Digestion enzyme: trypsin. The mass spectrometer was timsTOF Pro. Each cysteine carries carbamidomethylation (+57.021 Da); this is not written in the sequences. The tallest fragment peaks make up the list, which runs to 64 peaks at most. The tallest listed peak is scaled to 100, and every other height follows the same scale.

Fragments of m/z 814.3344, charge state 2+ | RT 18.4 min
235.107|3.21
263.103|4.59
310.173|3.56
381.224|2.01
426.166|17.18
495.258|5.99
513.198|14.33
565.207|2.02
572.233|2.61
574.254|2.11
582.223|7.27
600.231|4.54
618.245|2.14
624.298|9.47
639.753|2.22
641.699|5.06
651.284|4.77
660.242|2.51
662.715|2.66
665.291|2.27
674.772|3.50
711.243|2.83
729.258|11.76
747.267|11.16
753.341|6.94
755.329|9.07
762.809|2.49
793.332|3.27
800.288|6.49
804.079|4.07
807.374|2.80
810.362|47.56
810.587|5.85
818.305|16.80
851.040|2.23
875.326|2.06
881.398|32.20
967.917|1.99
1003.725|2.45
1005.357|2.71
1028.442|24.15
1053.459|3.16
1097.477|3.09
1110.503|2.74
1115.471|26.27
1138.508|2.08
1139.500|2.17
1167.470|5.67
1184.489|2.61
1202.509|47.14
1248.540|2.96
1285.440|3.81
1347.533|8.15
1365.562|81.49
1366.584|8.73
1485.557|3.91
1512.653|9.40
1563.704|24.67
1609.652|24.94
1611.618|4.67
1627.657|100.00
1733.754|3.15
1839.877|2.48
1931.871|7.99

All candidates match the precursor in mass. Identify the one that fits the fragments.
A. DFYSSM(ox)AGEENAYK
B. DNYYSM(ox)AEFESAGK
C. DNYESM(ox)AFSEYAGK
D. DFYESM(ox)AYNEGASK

Answer: A
Match counts for b and y ions: 18 for A, 1 for B, 1 for C and 5 for D.

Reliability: confident, 99%
Annotated peaks: y2 (310.173), y4 (495.258), y5 (624.298), y6 (753.341), y7 (810.362), y8 (881.398), y9 (1028.442), y10 (1115.471), y11 (1202.509), y12 (1365.562), y13 (1512.653), b2 (263.103), b3 (426.166), b4 (513.198), b5 (600.231), b6 (747.267), b7 (818.305), b8 (875.326), y7-17 (793.332), y11-64 (1138.508), y11-18 (1184.489), y12-17^2+ (674.772), b5-18 (582.223), b6-18 (729.258), b7-18 (800.288), a2 (235.107), a5 (572.233), precursor (1627.657)